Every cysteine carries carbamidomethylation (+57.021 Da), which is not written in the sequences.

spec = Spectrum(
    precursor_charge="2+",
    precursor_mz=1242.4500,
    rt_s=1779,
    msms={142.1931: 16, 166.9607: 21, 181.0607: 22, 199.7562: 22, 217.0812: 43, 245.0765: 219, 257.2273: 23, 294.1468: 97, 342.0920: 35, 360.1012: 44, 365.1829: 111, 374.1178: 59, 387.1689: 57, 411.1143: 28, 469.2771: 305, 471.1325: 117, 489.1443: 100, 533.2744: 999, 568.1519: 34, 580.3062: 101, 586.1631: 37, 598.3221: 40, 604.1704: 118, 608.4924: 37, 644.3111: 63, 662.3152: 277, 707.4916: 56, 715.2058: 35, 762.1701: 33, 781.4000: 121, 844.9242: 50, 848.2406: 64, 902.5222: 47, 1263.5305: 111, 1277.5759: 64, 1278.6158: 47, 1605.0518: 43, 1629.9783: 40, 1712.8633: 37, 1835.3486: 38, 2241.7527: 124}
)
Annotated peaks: y2 +M(ox)K at 294.1468 | y3 +A at 365.1829 | y5 +PA at 533.2744 | y6 +E at 662.3152 | y11 at 1263.5305 | b2 +DE at 245.0765 | b3 +E at 374.1178 | b4 +D at 489.1443 | b5 +D at 604.1704 | b7 +ED at 848.2406 | y5-CH4SO at 469.2771 | y6-H2O at 644.3111 | b4-H2O at 471.1325 | b5-H2O at 586.1631 | b6-H2O at 715.2058 | a2 at 217.0812 | int(EDD-H2O) at 342.0920 | int(EDD) at 360.1012 | int(PAAM(ox)) at 387.1689
Rank 1: DEEDDEDEDEDEDEIEPAAM(ox)K
Match confidence: 99%
Competing matches: none close
Share of listed intensity explained: 73%; Bond coverage: 10 of 20; Source protein: Nucleolin (NCL, P19338); Organism: Homo sapiens; Measured neutral mass: 2482.885 Da; Order taken from the database: D1-E2, E6-D7, E8-E10, D11-I15, P17-A18, M20-K21

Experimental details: The sample material stems from Homo sapiens. MS2 fragmentation method: HCD.